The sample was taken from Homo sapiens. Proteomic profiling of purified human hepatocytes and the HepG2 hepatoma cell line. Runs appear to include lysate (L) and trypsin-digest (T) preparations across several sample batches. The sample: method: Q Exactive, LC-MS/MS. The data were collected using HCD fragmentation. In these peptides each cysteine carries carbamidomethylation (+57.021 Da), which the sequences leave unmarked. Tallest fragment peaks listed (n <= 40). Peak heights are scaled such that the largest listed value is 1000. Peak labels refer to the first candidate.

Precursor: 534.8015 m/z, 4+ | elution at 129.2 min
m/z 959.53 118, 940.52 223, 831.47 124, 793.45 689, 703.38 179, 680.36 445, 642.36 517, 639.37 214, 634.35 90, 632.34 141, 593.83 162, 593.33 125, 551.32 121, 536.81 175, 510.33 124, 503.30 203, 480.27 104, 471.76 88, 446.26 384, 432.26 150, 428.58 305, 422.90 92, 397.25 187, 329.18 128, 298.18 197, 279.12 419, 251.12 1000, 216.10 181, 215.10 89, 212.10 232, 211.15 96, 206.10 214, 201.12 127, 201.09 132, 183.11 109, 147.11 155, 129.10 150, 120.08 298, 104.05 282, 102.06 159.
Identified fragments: 147.11 = y1 +K; 831.47 = y7; 959.53 = y8 +Q; 480.27 = y8^2; 536.81 = y9^2 +I; 593.83 = y10^2 +N; 642.36 = y11^2 +P; 428.58 = y11^3; 298.18 = b3 +SPL; 397.25 = b4 +V; 510.33 = b5 +L; 639.37 = b6 +E; 129.10 = y1-H2O; 471.76 = y8-NH3^2; 102.06 = imm. E
Candidates:
1) SPLVLEVDPNIQAVRTQEK - confident, 98%
Theoretical neutral mass: 2135.1586 Da
Precursor error: +8.5 ppm
Bonds covered: 10 of 18
Neutral mass: 2135.177 Da
Stretches of unproven order: S1-L3, V7-D8, A13-E18